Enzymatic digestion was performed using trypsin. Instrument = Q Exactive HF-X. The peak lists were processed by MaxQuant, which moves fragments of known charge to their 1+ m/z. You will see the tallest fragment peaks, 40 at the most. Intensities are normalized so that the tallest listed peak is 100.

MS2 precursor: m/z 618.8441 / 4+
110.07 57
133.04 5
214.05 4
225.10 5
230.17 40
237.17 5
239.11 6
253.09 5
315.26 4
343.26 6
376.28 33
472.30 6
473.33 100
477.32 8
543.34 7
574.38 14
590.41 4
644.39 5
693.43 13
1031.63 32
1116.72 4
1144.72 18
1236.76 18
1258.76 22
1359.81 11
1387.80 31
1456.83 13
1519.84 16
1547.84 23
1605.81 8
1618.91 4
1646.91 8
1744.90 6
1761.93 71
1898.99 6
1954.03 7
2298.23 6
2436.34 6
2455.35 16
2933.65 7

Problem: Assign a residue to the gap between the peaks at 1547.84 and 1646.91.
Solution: Observed difference: 99.07. Matching residue: valine (V). Residue mass: 99.07.

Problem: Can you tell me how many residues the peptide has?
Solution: It contains 15 residues.

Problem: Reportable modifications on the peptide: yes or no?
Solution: Yes. The peptide carries the following: a TMT 6/10/11-plex tag on the N-terminus, a TMT 6/10/11-plex tag on K5, carbamidomethylation on C9 and a TMT 6/10/11-plex tag on K15.

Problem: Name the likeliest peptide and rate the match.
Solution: (tmt)-LEAMK(tmt)LNEC(cam)VDHTPK(tmt)
Assignment confidence: confident, 99%

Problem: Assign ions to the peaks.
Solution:
110.07: immonium H
133.04: immonium C(cam)
225.10: internal DH-CO
230.17: whole tag
237.17: y2++
239.11: internal HT
253.09: internal DH
315.26: a1
343.26: b1
376.28: y1
472.30: b2
473.33: y2
543.34: b3
574.38: y3
693.43: y4-H2O
1031.63: b5
1116.72: a6
1144.72: b6
1258.76: b7
1359.81: a8
1387.80: b8
1519.84: a9
1547.84: b9
1618.91: a10
1646.91: b10
1744.90: b11-NH3
1761.93: b11
1898.99: b12